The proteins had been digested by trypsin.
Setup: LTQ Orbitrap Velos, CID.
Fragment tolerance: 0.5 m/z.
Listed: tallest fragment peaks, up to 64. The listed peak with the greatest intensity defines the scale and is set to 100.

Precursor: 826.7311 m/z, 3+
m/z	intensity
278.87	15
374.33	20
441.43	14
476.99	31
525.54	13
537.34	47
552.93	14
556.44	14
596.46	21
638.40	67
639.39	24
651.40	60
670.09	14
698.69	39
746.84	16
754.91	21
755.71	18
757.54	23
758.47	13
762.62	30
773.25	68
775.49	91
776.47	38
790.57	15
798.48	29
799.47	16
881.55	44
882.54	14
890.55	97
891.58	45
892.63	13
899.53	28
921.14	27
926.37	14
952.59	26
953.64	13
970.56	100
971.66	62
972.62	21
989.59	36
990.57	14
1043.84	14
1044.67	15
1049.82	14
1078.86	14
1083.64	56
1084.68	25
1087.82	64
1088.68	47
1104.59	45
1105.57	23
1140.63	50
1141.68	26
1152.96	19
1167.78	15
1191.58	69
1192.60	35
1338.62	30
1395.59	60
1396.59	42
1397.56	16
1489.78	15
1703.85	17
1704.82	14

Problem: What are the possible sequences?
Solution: [iTRAQ8plex]-SGSDFTALGFSDVDHTYAQR
Probability: 0.99

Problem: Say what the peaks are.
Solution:
y_3: 374.33
y_4: 537.34
y_9++: 552.93
y_10++: 596.46
y_5: 638.40
y_5 M+1: 639.39
b_4: 651.40
y_11++: 670.09
y_12++: 698.69
y_13++: 754.91
y_6: 775.49
y_6 M+1: 776.47
y_14++: 790.57
b_5: 798.48
b_5 M+1: 799.47
y_7: 890.55
y_7 M+1: 891.58
b_6: 899.53
b_15++: 921.14
b_7-H2O: 952.59
b_7-H2O M+1: 953.64
b_7: 970.56
y_8: 989.59
y_8 M+1: 990.57
b_8: 1083.64
b_8 M+1: 1084.68
y_9: 1104.59
y_9 M+1: 1105.57
b_9: 1140.63
b_9 M+1: 1141.68
b_19++: 1152.96
y_10: 1191.58
y_10 M+1: 1192.60
y_11: 1338.62
y_12: 1395.59
y_12 M+1: 1396.59
b_12: 1489.78
b_14: 1703.85
b_14 M+1: 1704.82

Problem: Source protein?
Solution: Muskelin (Mkln1, Q99PV3, Rattus norvegicus), residues 688 to 707.

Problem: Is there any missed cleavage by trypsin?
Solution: It has none.